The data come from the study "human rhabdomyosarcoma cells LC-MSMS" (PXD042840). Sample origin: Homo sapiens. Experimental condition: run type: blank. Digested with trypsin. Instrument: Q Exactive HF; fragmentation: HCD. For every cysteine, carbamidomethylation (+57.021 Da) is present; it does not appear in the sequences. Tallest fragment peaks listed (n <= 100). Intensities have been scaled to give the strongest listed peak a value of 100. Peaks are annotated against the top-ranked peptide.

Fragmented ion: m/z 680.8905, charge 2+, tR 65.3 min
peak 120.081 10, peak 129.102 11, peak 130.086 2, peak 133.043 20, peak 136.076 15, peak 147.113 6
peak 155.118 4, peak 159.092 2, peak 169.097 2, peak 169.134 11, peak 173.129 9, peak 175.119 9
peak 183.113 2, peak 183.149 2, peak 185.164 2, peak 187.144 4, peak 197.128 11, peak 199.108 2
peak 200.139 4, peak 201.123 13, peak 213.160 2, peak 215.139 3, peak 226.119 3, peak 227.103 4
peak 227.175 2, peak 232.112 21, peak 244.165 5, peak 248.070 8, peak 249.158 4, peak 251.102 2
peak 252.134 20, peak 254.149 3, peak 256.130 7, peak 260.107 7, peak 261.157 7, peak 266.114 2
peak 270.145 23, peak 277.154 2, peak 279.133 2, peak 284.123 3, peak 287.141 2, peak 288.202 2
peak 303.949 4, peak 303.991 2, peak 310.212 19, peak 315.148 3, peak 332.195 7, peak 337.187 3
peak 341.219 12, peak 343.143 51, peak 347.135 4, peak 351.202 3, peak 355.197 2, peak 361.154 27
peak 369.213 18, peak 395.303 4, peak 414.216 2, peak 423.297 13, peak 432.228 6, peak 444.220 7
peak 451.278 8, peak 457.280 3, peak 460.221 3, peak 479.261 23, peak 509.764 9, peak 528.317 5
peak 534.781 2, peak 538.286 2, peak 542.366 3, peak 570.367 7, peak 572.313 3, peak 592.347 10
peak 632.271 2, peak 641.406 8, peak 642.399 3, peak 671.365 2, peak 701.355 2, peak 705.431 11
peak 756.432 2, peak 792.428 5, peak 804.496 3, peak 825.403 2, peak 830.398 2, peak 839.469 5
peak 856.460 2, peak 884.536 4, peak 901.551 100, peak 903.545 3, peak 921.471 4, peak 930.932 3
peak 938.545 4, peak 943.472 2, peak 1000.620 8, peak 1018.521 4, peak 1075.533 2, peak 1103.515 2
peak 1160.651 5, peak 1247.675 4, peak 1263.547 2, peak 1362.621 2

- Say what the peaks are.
  imm F 120.081, y1-H2O 129.102, y1-NH3 130.086, imm C(cam) 133.043, y1 147.113, VP-CO internal 169.134, a2 173.129, b2-H2O 183.113, VL-CO internal 185.164, VP internal 197.128, b2 201.123, VL internal 213.160, LI internal 227.175, CV-CO internal 232.112, SC internal 248.070, CV internal 260.107, y2 261.157, PVL internal 310.212, y3 332.195, b3-H2O 343.143, b3 361.154, PVLI internal 423.297, a4 432.228, y8++ 451.278, b4 460.221, y4 479.261, PVLIF internal 570.367, y10-NH3++ 572.313, y5 592.347, PVLIFA internal 641.406, y6 705.431, y7 804.496, y8 901.551, y9 1000.620, y10 1160.651, y11 1247.675

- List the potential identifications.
  LSCVPVLIFANK, confident